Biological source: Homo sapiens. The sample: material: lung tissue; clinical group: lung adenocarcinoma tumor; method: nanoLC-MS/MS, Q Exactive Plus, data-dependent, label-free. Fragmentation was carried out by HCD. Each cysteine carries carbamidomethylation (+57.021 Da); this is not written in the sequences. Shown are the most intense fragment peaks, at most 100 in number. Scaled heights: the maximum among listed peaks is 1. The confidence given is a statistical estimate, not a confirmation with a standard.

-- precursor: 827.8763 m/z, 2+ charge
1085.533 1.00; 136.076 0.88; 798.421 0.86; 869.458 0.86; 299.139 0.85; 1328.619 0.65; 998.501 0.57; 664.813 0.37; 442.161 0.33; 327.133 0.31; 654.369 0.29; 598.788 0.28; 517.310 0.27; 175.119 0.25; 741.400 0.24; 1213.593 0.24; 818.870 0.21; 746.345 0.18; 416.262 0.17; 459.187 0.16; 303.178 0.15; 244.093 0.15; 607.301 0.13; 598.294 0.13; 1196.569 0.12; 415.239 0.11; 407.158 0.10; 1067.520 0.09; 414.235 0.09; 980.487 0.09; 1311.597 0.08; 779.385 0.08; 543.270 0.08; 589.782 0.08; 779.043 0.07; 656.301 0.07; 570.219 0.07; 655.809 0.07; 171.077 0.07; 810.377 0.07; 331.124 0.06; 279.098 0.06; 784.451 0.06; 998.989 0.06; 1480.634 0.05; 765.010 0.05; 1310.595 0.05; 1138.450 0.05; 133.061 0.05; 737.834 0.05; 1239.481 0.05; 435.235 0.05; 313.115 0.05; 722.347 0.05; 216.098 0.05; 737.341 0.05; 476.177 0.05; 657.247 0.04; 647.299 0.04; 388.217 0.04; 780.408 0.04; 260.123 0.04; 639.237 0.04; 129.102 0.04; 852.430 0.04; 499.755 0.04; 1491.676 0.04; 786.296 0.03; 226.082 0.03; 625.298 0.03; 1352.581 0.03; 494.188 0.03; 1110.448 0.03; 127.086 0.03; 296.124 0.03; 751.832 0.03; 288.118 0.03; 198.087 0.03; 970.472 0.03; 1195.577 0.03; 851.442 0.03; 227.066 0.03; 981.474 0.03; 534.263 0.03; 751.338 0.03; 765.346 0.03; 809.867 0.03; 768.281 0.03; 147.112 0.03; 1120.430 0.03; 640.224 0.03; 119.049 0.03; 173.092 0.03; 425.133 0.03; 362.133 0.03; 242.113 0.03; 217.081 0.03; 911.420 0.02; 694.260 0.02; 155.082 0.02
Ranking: {"YYN(deam)QSEAGSHTIQR": "99%"}
Formula: C70H103N21O26
Mass error: -0.2 ppm
Intensity explained: 86%
Cleavages seen: 13 of 13
Precursor neutral mass: 1653.738 Da
Order not fixed by the main ion series: none
Peak labels: 1085.533 -> y_10, 136.076 -> imm(Y), 798.421 -> y_7, 869.458 -> y_8, 299.139 -> a_2, 1328.619 -> y_12, 998.501 -> y_9, 664.813 -> y_12(2+), 442.161 -> b_3, 327.133 -> b_2, 654.369 -> y_5, 598.788 -> y_11-17(2+), 517.310 -> y_4, 175.119 -> y_1, 741.400 -> y_6, 1213.593 -> y_11, 818.870 -> p-18(2+), 746.345 -> y_13(2+), 416.262 -> y_3, 303.178 -> y_2, 244.093 -> internal N(deam)Q, 607.301 -> y_11(2+), 598.294 -> y_11-18(2+), 1196.569 -> y_11-17, 407.158 -> internal YN(deam)Q, 1067.520 -> y_10-18, 980.487 -> y_9-18, 1311.597 -> y_12-17, 543.270 -> y_10(2+), 656.301 -> y_12-17(2+), 570.219 -> b_4, 655.809 -> y_12-18(2+), 331.124 -> internal N(deam)QS, 279.098 -> internal YN(deam), 1480.634 -> b_13, 1138.450 -> b_10, 737.834 -> y_13-17(2+), 1239.481 -> b_11, 435.235 -> y_8(2+), 313.115 -> internal N(deam)QS-18, 216.098 -> internal QS, 737.341 -> y_13-18(2+), 657.247 -> b_5, 780.408 -> y_7-18, 639.237 -> b_5-18, 852.430 -> y_8-17, 499.755 -> y_9(2+), 1491.676 -> y_13, 786.296 -> b_6, 1352.581 -> b_12, 494.188 -> internal YN(deam)QS, 1110.448 -> a_10, 288.118 -> internal SEA, 198.087 -> internal QS-18, 1195.577 -> y_11-18, 851.442 -> y_8-18, 981.474 -> y_9-17, 534.263 -> y_10-18(2+), 768.281 -> b_6-18, 1120.430 -> b_10-18, 640.224 -> b_5-17, 425.133 -> b_3-17, 217.081 -> internal SE